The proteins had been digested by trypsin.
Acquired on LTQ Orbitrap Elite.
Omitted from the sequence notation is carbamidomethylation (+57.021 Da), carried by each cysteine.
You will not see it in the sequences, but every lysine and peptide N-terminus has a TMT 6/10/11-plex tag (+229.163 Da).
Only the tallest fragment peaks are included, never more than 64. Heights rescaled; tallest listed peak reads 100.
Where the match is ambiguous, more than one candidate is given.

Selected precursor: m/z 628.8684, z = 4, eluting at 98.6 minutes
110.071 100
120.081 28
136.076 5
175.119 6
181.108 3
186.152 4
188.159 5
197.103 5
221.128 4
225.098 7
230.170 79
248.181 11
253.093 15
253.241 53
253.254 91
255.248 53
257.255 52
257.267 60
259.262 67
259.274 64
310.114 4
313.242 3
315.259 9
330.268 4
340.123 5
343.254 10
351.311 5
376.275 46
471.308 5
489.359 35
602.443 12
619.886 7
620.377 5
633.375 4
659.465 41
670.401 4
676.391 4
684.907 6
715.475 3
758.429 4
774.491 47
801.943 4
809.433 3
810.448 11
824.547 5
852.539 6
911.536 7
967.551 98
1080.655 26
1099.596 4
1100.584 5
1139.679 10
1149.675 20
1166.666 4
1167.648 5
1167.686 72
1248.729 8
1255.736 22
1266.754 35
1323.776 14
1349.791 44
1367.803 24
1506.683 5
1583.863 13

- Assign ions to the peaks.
  376.275 y1 +K | 489.359 y2 +L | 602.443 y3 +L | 659.465 y4 +G | 774.491 y5 +D | 852.539 b3 +KQH | 1080.655 b5 +DI | 1167.686 b6 +S | 1266.754 b7 +V | 1367.803 b8 +T | 1149.675 b6-H2O | 1349.791 b8-H2O | 824.547 a3 | 197.103 internal SH-CO | 225.098 internal SH | 253.093 internal HD | 310.114 internal HDG | 340.123 internal SHD | 110.071 immonium H | 120.081 immonium F | 230.170 intact tag

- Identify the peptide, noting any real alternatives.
  #1 KQHDISVTFSHDGLLK, 98%

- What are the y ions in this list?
  y1, y2, y3, y4 and y5.

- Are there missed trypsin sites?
  Yes; the enzyme missed 1, after K1.

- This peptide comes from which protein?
  Vitellinogen open beta-sheet domain-containing protein (MGAL_10B011716, A0A8B6HL13), residues 2306 to 2321; number of other genes with the same peptide: 2.